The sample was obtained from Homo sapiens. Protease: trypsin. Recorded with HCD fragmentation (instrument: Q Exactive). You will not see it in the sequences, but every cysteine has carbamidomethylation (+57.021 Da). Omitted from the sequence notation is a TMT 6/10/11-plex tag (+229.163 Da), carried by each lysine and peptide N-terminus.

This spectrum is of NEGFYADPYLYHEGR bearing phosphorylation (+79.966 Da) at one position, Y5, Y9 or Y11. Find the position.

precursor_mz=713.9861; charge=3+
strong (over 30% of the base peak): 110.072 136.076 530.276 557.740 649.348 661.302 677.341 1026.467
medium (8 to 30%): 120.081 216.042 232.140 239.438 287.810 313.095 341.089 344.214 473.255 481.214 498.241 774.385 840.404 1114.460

NEGFYADPY(ph)LYHEGR, modified at Y9. When tested against y5 at 661.302 and y6 at 774.385, the placement at Y9 holds and the placement at Y11 does not. When tested against y8^2 at 557.740, b7 at 1026.467 and y8 at 1114.460, the placement at Y9 holds and the placement at Y5 does not.

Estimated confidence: confident, 99%
Marked peaks: 110.072 (Imm-H), 120.081 (Imm-F), 136.076 (Imm-Y), 216.042 (Imm-Y(ph)), 232.140 (y2), 313.095 (int. PY(ph)-CO), 341.089 (int. PY(ph)), 344.214 (b1), 473.255 (b2), 481.214 (y4-NH3), 498.241 (y4), 530.276 (b3), 557.740 (y8^2), 649.348 (a4), 661.302 (y5), 677.341 (b4), 774.385 (y6), 840.404 (b5), 1026.467 (b7), 1114.460 (y8)